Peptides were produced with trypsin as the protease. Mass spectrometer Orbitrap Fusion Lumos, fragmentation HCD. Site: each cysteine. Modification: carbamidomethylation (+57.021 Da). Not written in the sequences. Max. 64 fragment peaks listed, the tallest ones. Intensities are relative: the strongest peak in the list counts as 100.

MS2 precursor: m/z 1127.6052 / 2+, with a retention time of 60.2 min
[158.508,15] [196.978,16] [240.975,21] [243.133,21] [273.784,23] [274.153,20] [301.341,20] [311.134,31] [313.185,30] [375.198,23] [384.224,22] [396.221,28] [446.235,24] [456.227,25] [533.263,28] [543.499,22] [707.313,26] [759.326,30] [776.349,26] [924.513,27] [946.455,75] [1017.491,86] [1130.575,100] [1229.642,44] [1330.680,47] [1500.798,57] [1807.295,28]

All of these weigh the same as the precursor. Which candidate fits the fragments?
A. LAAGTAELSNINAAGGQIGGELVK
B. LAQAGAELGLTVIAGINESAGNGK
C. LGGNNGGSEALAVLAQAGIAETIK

B, namely LAQAGAELGLTVIAGINESAGNGK. b and y ions matched to peaks: 1 for A, 13 for B and 1 for C.

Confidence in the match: 99%
Peaks accounted for:
243.133  internal EL
313.185  b3
375.198  y4
384.224  b4
446.235  y5
533.263  y6
759.326  y8-NH3
776.349  y8
924.513  b10
946.455  y10
1017.491  y11
1130.575  y12
1229.642  y13
1330.680  y14
1500.798  y16